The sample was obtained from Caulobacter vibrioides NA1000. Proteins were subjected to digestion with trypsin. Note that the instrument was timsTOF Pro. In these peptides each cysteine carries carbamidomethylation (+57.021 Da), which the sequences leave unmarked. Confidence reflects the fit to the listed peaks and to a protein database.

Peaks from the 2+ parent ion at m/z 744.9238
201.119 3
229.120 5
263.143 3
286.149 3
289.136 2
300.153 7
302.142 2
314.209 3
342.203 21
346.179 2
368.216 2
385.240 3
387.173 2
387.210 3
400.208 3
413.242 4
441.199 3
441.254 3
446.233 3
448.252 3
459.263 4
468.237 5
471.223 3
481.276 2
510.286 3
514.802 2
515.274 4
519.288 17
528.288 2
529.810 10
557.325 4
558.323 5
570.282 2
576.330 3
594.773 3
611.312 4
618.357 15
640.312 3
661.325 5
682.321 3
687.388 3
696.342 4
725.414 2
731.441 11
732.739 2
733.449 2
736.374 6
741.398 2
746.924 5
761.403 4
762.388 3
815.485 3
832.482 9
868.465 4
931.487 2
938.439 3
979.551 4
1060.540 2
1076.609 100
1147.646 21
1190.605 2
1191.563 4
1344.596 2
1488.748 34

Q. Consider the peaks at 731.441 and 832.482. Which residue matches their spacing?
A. The step is 101.041; threonine (T) has residue mass 101.048 and matches it.

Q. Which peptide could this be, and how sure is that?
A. {"IDLAPFTLVAATTR": 0.99}

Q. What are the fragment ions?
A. 448.252 -> y4, 519.288 -> y5 +A, 618.357 -> y6 +V, 731.441 -> y7 +L, 832.482 -> y8 +T, 979.551 -> y9 +F, 1076.609 -> y10 +P, 1147.646 -> y11 +A, 229.120 -> b2 +ID, 342.203 -> b3 +L, 413.242 -> b4 +A, 510.286 -> b5 +P, 481.276 -> y9-H2O++, 529.810 -> y10-H2O++, 314.209 -> a3, 300.153 -> int DLA, 346.179 -> int PFT, 459.263 -> int PFTL

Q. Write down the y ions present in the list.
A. y4, y5, y6, y7, y8, y9, y10 and y11.

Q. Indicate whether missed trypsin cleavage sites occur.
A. Missed cleavages: none.